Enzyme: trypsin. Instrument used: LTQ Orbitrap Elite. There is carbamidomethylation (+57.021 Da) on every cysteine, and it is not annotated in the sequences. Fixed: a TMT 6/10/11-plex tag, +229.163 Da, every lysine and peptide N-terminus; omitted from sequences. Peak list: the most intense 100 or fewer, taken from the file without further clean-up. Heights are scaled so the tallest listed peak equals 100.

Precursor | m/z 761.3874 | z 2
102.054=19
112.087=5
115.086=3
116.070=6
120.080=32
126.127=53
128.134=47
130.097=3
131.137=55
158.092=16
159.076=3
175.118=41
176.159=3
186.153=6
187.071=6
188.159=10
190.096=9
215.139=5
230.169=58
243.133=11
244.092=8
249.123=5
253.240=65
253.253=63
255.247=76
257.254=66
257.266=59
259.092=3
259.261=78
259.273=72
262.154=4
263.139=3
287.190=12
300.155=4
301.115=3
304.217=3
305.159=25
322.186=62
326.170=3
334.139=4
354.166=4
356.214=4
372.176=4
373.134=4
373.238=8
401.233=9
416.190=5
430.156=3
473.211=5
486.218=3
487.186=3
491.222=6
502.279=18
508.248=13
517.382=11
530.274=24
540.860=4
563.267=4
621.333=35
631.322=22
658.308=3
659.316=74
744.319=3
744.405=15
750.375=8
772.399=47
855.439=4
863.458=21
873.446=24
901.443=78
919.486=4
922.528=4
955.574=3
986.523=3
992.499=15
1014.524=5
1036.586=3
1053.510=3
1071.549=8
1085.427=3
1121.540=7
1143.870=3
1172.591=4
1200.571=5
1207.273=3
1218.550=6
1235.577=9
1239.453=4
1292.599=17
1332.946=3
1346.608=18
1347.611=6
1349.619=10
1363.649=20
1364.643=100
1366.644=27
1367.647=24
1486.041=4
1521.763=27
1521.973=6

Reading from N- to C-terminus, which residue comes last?
Residue: arginine (R).

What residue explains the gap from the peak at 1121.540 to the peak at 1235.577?
The step is 114.037; asparagine (N) has residue mass 114.043 and matches it.

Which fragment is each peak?
102.05 imm(E) | 112.09 imm(R-NH3) | 120.08 imm(F) | 126.13 reporter | 128.13 reporter | 131.14 reporter | 158.09 y1-NH3 | 175.12 y1 | 230.17 cleaved tag | 287.19 b1 | 300.16 int(EIG) | 305.16 y2-NH3 | 322.19 y2 | 334.14 int(GEF) | 354.17 int(EEL-H2O) | 356.21 int(LEI) | 372.18 int(EEL) | 373.13 int(NEE) | 373.24 a2 | 401.23 b2 | 486.22 int(NEEL) | 491.22 y4-NH3 | 502.28 a3 | 508.25 y4 | 530.27 b3 | 621.33 y5 | 631.32 a4 | 659.32 b4 | 744.41 a5 | 750.38 y6 | 772.40 b5 | 863.46 y7 | 873.45 a6 | 901.44 b6 | 992.50 y8 | 1014.52 b7 | 1071.55 b8 | 1121.54 y9 | 1218.55 y10-NH3 | 1235.58 y10 | 1521.76 prec

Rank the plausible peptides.
GNEELEIGEFR (high)